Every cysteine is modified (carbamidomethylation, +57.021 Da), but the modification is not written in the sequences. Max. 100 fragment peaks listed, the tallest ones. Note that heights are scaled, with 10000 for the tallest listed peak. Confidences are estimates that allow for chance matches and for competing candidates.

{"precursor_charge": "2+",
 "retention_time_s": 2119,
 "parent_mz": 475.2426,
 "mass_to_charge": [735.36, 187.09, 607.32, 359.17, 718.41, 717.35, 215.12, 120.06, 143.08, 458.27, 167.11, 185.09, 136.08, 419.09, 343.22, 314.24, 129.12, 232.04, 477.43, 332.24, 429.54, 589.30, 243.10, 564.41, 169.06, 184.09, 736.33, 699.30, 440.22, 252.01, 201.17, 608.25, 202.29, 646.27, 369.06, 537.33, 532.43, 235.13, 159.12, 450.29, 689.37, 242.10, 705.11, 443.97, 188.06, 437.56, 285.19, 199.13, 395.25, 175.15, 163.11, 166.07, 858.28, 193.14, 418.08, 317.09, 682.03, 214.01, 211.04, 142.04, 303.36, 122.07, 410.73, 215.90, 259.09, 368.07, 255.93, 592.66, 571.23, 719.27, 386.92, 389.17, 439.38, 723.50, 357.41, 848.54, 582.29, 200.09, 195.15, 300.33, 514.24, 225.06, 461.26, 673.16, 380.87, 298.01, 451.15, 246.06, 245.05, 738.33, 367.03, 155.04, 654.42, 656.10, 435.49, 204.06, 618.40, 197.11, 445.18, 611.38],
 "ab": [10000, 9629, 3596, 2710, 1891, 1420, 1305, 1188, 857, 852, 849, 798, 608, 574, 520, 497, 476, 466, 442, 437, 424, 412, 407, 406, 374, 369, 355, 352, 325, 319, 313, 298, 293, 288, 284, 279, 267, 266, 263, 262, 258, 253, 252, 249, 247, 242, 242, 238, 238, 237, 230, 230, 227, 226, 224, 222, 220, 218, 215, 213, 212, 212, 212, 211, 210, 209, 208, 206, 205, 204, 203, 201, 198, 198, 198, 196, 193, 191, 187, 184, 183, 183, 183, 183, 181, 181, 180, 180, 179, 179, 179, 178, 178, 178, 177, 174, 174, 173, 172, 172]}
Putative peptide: TIQMGSFR(+10) 99%
Elemental formula: C34[13C]6H66N8[15N]4O12S
Calculated monoisotopic mass: 948.4727 Da
Error: -2.1 ppm
Share of listed intensity explained: 64%
Organism: Homo sapiens
Residues whose order the peaks leave open: T1-I2, M4-S6
Fragment assignments:
185.09,y1
332.24,y2
607.32,y5
735.36,y6
215.12,b2
343.22,b3
167.11,y1-H2O
314.24,y2-H2O
458.27,y4-H2O
589.30,y5-H2O
717.35,y6-H2O
718.41,y6-NH3
359.17,y6-H2O(2+)
187.09,a2
120.06,immonium F
608.25,y5 iso1
719.27,y6-NH3 iso1
736.33,y6 iso1

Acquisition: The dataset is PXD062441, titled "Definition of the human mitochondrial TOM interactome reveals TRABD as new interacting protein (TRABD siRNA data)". organism=Homo sapiens. Recorded for this sample: strain: HEK293 Flp-In T-REx; material: whole cell lysate; medium: SILAC DMEM high glucose with 10% dialyzed FBS; time: 72 h after siRNA transfection; silac mix: TRABD siRNA versus non-targeting siRNA. The proteins underwent trypsin digestion. Instrument and fragmentation method: Orbitrap Ascend, HCD. MS2 resolution: low (0.5 m/z tolerance).